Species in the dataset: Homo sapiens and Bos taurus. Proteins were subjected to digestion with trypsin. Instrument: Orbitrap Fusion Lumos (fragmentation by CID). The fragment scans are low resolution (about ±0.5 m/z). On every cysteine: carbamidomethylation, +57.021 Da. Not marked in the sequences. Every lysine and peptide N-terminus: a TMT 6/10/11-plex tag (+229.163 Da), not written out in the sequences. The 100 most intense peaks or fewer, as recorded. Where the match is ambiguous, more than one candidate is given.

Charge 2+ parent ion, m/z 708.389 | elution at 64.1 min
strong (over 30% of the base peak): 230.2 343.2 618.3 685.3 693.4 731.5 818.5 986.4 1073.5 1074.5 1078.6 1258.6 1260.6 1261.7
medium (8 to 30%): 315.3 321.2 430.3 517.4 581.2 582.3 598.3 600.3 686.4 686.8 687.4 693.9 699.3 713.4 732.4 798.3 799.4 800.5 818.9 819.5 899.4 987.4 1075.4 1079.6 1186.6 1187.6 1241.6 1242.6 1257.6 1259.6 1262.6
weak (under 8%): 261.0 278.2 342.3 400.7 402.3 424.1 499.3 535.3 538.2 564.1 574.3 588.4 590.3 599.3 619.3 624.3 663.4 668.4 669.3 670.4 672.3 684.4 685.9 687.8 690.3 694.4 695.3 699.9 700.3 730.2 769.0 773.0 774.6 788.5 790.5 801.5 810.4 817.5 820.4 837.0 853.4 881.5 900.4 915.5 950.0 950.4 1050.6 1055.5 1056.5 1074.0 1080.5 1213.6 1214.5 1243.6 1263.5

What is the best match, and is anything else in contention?
LSSTISPYYR (prob. 99%)

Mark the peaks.
1073.5	y9
818.5	b6
731.5	b5
618.3	b4
343.2	b1
986.4	y8
1078.6	b8
685.3	y5
699.3	precursor-H2O++
581.2	y4-NH3
598.3	y4
1241.6	b9
315.3	a1
600.3	b4-H2O
800.5	b6-H2O
798.3	y6
899.4	y7
1079.6	b8 iso1
1242.6	b9 iso1
430.3	b2
517.4	b3
321.2	y2-NH3
987.4	y8 iso1
713.4	b5-H2O
799.4	y6 iso1
582.3	y4-NH3 iso1
732.4	b5 iso1
900.4	y7 iso1
619.3	b4 iso1
590.3	a4
668.4	y5-NH3
1055.5	y9-H2O
801.5	b6-H2O iso1
402.3	a2
599.3	y4 iso1
881.5	y7-H2O
915.5	b7
499.3	b3-H2O
1050.6	a8

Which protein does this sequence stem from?
Alpha-crystallin A chain (CRYAA, P02489, Homo sapiens), residues 40 to 49 (shared; other genes: 1).

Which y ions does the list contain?
y4, y5, y6, y7, y8 and y9.